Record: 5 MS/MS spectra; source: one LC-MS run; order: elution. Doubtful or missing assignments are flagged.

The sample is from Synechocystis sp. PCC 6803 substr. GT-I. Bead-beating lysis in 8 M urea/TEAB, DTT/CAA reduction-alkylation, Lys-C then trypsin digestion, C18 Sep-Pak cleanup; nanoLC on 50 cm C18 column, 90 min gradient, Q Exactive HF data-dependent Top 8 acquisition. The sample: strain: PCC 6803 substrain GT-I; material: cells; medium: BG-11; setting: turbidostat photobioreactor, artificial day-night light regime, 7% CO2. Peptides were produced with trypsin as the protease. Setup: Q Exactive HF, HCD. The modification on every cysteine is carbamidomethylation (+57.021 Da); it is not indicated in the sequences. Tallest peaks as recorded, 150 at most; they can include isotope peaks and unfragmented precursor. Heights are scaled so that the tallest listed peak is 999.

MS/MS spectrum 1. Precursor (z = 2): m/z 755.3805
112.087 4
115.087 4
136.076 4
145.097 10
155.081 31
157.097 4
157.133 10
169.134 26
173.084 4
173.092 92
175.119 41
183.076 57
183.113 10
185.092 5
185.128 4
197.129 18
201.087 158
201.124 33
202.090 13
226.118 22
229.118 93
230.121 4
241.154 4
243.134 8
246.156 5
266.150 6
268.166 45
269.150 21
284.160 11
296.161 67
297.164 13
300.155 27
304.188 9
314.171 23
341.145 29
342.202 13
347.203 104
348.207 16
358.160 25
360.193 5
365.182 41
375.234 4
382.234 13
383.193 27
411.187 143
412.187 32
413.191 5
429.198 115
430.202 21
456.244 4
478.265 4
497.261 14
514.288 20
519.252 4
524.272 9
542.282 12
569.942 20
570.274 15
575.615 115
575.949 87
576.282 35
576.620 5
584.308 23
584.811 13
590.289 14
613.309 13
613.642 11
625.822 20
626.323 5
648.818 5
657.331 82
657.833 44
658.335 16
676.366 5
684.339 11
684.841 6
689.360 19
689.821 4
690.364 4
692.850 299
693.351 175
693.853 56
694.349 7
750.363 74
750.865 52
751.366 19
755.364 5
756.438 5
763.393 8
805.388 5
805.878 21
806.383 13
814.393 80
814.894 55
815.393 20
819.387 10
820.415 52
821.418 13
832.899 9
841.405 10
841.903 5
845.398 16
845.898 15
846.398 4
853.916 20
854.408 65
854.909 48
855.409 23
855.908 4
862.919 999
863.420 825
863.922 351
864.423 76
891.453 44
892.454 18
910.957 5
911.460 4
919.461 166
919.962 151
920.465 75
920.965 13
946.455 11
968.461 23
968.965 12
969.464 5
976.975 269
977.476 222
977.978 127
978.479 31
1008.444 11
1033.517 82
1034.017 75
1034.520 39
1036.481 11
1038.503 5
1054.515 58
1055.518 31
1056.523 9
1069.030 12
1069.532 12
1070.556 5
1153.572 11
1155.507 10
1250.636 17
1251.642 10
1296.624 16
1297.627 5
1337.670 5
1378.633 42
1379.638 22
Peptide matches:
#1 TASPVYAGSTAESLR | very likely
Chemical formula: C64H104N18O24
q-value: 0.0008
Marked peaks: b2 173.092; y10 1054.515; y8 820.415; y9 891.453; y1 175.119; y10 iso1 1055.518; b2-H2O 155.081; y12^2+ 625.822; y9 iso1 892.454; y12 1250.636; y8 iso1 821.418; a2 145.097; y12 iso1 1251.642; y10 iso2 1056.523; y7 763.393; y13 1337.670; y6 676.366; y12^2+ iso1 626.323; y10-NH3^2+ 519.252; Imm-R-NH3 112.087; y3 375.234; Imm-Y 136.076; b5 456.244

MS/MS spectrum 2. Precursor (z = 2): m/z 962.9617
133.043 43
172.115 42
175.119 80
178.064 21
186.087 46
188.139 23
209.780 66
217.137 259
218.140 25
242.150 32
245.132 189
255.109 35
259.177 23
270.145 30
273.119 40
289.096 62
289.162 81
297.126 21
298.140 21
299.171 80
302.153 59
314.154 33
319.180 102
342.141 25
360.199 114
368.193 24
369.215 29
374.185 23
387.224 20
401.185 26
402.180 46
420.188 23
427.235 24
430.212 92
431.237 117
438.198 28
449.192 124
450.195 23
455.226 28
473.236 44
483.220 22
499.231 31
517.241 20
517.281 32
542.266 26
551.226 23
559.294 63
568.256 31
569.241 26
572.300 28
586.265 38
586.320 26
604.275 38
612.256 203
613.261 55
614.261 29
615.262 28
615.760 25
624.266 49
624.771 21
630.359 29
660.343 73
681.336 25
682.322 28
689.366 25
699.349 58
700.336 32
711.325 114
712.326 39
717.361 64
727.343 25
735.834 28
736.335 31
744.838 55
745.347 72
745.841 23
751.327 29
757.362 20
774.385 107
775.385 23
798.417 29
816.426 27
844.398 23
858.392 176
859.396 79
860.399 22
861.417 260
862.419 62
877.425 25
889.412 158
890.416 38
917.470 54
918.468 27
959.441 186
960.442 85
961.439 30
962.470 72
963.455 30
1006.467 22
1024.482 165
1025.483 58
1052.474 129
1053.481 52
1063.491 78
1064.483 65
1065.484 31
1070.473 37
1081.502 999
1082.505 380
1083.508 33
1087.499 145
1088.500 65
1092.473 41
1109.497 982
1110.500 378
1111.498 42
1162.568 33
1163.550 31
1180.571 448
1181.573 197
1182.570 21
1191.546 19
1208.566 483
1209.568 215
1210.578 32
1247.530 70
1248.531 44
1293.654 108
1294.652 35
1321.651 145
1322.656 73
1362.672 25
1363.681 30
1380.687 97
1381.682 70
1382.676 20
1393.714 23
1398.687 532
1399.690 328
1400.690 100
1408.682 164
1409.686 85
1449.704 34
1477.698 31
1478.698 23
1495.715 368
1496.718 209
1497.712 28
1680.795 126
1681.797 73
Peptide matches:
#1 MLGQSSLVGYS(fo)NTQAANR | toss-up
Marked peaks: y10 1109.497; y11 1208.566; y10 iso1 1110.500; y14 1495.715; a2 217.137; y11 iso1 1209.568; y14 iso1 1496.718; b2 245.132; y13 1408.682; y8 889.412; y12 1321.651; y9 1052.474; y16 1680.795; y4 431.237; y3 360.199; y7 774.385; b4 430.212; y13 iso1 1409.686; y2 289.162; int(LGQ) 299.171; y1 175.119; y6 660.343; y16 iso1 1681.797; y12 iso1 1322.656; b7 717.361; y5 559.294; b3 302.153; b7-H2O 699.349; y9 iso1 1053.481; int(GQ) 186.087; y10 iso2 1111.498; y10-NH3 1092.473; int(GQS) 273.119; b6-H2O 586.265; b6 604.275; y8 iso1 890.416; int(GQS-H2O) 255.109; b7-NH3 700.336; y11 iso2 1210.578; y14-H2O 1477.698; b5-H2O 499.231; b8-H2O 798.417; y14 iso2 1497.712; b8 816.426; y5-NH3 542.266; a2 iso1 218.140; a7 689.366; y14-H2O iso1 1478.698; y7 iso1 775.385; int(SSLV) 387.224; b5 517.241; y7-NH3 757.362; y11-NH3 1191.546

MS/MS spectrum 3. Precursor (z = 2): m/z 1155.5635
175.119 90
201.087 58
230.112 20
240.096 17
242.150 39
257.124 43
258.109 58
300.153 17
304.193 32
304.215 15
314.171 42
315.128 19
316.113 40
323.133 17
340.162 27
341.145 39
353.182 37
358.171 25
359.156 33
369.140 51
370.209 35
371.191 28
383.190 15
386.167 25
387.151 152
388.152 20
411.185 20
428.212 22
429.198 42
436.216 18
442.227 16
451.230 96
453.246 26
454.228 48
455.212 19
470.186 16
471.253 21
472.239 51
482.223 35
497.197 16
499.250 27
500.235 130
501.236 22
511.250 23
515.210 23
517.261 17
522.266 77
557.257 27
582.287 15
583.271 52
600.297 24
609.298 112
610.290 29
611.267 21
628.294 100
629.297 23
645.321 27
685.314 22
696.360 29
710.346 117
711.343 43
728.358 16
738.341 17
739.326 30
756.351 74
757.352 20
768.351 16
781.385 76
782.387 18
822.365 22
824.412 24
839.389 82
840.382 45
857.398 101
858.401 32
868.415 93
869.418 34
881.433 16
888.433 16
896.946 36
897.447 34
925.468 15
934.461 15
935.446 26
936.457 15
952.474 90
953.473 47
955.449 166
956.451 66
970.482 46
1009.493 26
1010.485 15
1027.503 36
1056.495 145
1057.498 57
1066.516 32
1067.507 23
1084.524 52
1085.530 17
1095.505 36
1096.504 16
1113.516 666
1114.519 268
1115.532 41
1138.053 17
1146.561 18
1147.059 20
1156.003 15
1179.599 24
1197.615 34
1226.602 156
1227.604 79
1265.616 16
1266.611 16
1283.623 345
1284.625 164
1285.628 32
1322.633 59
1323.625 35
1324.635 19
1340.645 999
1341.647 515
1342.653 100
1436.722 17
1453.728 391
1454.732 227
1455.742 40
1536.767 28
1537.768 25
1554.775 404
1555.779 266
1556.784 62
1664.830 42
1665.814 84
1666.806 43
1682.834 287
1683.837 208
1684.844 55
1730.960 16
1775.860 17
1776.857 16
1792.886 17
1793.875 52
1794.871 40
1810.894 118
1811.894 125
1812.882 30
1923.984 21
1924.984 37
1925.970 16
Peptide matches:
#1 AN(deam)AELQQTLGGLGTSSATSAFER | very likely
Chemical formula: C96H156N28O38
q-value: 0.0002
Marked peaks: y14 1340.645; y11 1113.516; y14 iso1 1341.647; y16 1554.775; y15 1453.728; y13 1283.623; y17 1682.834; y11 iso1 1114.519; y16 iso1 1555.779; y15 iso1 1454.732; y17 iso1 1683.837; y9 955.449; y13 iso1 1284.625; y12 1226.602; b4 387.151; y10 1056.495; b5 500.235; y18 iso1 1811.894; y18 1810.894; y6 710.346; y5 609.298; b8 857.398; b6 628.294; y14 iso2 1342.653; y3 451.230; y8 868.415; b9-H2O 952.474; y1 175.119; y17-NH3 1665.814; b8-H2O 839.389; y12 iso1 1227.604; y4 522.266; y7 781.385; b7 756.351; y9 iso1 956.451; y16 iso2 1556.784; y14-H2O 1322.633; int(AE) 201.087; b3 258.109; y10 iso1 1057.498; y17 iso2 1684.844; b11 1084.524; y18-NH3 1793.875; b4-H2O 369.140; a5 472.239; b9-H2O iso1 953.473; b9 970.482; y6 iso1 711.343; int(QQ) 257.124; y17-NH3 iso1 1666.806; int(AEL) 314.171; int(N(deam)AEL) 429.198; y17-H2O 1664.830; y11 iso2 1115.532; y15 iso2 1455.742; y18-NH3 iso1 1794.871; int(N(deam)AE) 316.113; int(LQ) 242.150; int(ELQ-H2O) 353.182; y19 iso1 1924.984; y11-H2O 1095.505; b10 1027.503; y18-H2O^2+ 896.946; b5-H2O 482.223; y14-H2O iso1 1323.625; int(LQQ) 370.209; y8 iso1 869.418; y18-H2O^2+ iso1 897.447; b12 1197.615; a4 359.156; b11-H2O 1066.516; y13 iso2 1285.628; b8 iso1 858.401; y18 iso2 1812.882; b7-NH3 739.326; int(ELQ) 371.191; y16-H2O 1536.767; int(ELQQ) 499.250; int(QQT-H2O) 340.162; y11^2+ 557.257; b10-H2O 1009.493; y16-H2O iso1 1537.768; int(QQT) 358.171; b12-H2O 1179.599; a6 600.297; b6 iso1 629.297; b5 iso1 501.236; b6-NH3 611.267; int(LQQT) 471.253; y19 1923.984; a3 230.112; parent-H2O^2+ iso1 1147.059; b7 iso1 757.352; b4 iso1 388.152; y14-H2O iso2 1324.635; y7 iso1 782.387; parent-H2O^2+ 1146.561; b11 iso1 1085.530; b7-H2O 738.341; b3-H2O 240.096; y18-H2O 1792.886; y13-H2O 1265.616; int(AELQ) 442.227; y11-H2O iso1 1096.504; a7 728.358; y13-H2O iso1 1266.611

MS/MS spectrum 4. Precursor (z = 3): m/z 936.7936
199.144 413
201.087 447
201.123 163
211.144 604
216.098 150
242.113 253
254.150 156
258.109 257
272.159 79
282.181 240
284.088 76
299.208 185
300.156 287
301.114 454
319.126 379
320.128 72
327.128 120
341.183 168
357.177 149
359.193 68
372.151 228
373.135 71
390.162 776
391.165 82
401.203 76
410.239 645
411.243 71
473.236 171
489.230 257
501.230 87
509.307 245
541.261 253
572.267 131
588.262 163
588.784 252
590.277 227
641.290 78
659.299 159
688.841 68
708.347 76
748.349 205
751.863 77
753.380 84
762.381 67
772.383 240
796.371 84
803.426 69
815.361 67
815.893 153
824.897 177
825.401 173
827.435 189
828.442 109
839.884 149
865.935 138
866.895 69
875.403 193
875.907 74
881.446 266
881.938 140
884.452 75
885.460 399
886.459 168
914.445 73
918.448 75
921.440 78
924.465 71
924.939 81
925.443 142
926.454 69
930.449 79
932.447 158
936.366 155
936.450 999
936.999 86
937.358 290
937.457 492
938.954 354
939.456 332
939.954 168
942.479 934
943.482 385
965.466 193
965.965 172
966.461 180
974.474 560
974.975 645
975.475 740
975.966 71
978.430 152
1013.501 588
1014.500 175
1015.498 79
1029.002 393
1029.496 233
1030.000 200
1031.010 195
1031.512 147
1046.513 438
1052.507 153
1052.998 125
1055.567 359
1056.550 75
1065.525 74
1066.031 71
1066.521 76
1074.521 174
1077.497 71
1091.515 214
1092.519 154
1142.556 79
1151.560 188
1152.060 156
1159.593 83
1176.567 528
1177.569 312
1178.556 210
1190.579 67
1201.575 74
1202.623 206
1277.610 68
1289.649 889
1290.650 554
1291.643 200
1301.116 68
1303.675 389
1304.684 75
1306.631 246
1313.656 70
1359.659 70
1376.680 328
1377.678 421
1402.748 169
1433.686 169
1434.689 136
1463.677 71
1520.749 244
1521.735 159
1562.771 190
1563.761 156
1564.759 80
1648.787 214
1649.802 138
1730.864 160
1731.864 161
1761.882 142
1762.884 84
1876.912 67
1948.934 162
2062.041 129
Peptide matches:
#1 VVSQADARGEYLSGSQLDALSATVAEGN | near certain
Chemical formula: C117H190N34O46
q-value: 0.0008
Marked peaks: b12 1289.649; y4 390.162; b19^2+ iso2 975.475; b19^2+ iso1 974.975; b10 1013.501; b19^2+ 974.474; b12 iso1 1290.650; b11 1176.567; y3-H2O 301.114; int(AE) 201.087; b13 iso1 1377.678; b2 199.144; y3 319.126; b18^2+ 938.954; b18^2+ iso1 939.456; b13 1376.680; b11 iso1 1177.569; int(LDA) 300.156; b17^2+ 881.446; int(ADA) 258.109; y5 489.230; b11^2+ 588.784; b15 1520.749; y4-H2O 372.151; y6 590.277; b16 1648.787; y8 748.349; b12 iso2 1291.643; b19-H2O^2+ 965.466; b8 827.435; b23-H2O^2+ 1151.560; b19-H2O^2+ iso2 966.461; b16^2+ 824.897; b10 iso1 1014.500; b21^2+ 1074.521; b16^2+ iso1 825.401; b19-H2O^2+ iso1 965.965; b14 1433.686; b18^2+ iso2 939.954; int(LS) 201.123; int(ALS-H2O) 254.150; b23-H2O^2+ iso1 1152.060; b16-H2O^2+ 815.893; int(SQ) 216.098; int(QLD) 357.177; b17 1761.882; b16 iso1 1649.802; b14 iso1 1434.689; y6-H2O 572.267; b8 iso1 828.442; b17 iso1 1762.884; y4 iso1 391.165; b10 iso2 1015.498; int(ALS) 272.159; b18-NH3^2+ 930.449; y12-H2O 1142.556; b15-H2O^2+ 751.863; int(TVAE) 401.203; b14-H2O^2+ 708.347; b9 884.452; b21-H2O^2+ 1065.525; y10-H2O 914.445; y3 iso1 320.128; b21-H2O^2+ iso1 1066.031; y4-NH3 373.135; b13-NH3 1359.659; b13^2+ 688.841; int(SATV) 359.193; b18 1876.912

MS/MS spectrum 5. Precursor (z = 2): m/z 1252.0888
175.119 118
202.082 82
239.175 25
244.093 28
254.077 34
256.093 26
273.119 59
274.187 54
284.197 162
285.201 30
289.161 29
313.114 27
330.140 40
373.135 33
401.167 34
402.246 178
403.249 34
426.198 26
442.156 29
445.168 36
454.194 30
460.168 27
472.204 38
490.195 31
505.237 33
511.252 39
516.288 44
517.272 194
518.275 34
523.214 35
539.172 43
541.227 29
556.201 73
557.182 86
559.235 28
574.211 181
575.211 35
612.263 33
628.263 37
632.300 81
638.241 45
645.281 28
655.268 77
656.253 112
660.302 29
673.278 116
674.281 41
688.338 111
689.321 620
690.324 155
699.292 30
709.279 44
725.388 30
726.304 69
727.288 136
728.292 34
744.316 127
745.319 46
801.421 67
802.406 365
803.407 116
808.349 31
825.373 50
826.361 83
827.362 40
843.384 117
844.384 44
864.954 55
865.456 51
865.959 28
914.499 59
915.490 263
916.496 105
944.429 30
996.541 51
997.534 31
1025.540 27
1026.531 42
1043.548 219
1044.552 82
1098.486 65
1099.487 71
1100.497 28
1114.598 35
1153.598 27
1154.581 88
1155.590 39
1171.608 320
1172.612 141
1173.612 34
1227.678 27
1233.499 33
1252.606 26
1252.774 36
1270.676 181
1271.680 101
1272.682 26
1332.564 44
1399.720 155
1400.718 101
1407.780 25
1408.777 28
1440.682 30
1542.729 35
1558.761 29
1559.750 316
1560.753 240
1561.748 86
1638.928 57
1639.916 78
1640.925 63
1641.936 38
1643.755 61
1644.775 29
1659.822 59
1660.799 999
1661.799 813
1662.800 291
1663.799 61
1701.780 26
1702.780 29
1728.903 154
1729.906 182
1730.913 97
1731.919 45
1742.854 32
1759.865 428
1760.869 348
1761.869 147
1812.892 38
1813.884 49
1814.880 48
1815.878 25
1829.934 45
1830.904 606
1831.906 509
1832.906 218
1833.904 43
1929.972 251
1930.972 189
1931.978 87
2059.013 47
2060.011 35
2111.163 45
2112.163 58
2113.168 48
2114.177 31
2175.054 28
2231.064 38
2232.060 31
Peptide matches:
#1 NSAGN(deam)EVAVTCEVQQLLGDN(deam)QVR | near certain
Chemical formula: C101H167N31O41S
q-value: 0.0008
Marked peaks: y14 1660.799; y14 iso1 1661.799; y6 689.321; y16 1830.904; y16 iso1 1831.906; y15 1759.865; y7 802.406; y15 iso1 1760.869; y10 1171.608; y13 1559.750; y14 iso2 1662.800; y8 915.490; y17 1929.972; y13 iso1 1560.753; y9 1043.548; y16 iso2 1832.906; y4 517.272; y17 iso1 1930.972; b6 574.211; y11 1270.676; y3 402.246; int(LLG) 284.197; y12 1399.720; y6 iso1 690.324; y15 iso2 1761.869; y10 iso1 1172.612; b8-NH3 727.288; b8 744.316; y1 175.119; b9 843.384; y7 iso1 803.407; b7 673.278; b7-NH3 656.253; y8 iso1 916.496; y12 iso1 1400.718; y11 iso1 1271.680; y10-NH3 1154.581; y17 iso2 1931.978; y13 iso2 1561.748; b6-NH3 557.182; b9-NH3 826.361; b2 202.082; y9 iso1 1044.552; y5 632.300; b7-H2O 655.268; b6-H2O 556.201; b8-H2O 726.304; y14 iso3 1663.799; b3 273.119; y2 274.187; b9-H2O 825.373; y16-NH3 1813.884; y16-NH3 iso1 1814.880; y18 2059.013; b8 iso1 745.319; b13 1332.564; b9 iso1 844.384; y16 iso3 1833.904; y9-NH3 1026.531; b7 iso1 674.281; b9-NH3 iso1 827.362; b4 330.140; y10-NH3 iso1 1155.590; y20 2231.064; y16-H2O 1812.892; b5 445.168; y18 iso1 2060.011; y13-NH3 1542.729; b6 iso1 575.211; y4 iso1 518.275; y10 iso2 1173.612; int(GN(deam)EV) 401.167; y3 iso1 403.249; b8-NH3 iso1 728.292; b12 1233.499; int(AGN(deam)E) 373.135; int(VTCE) 490.195; y20 iso1 2232.060; int(LLG) iso1 285.201; b10 944.429; b16 iso1 1702.780; a7 645.281; int(N(deam)Q) 244.093; y9-H2O 1025.540; y10-H2O 1153.598; b4-NH3 313.114; b16 1701.780; b3-NH3 256.093; y11 iso2 1272.682; y16-NH3 iso2 1815.878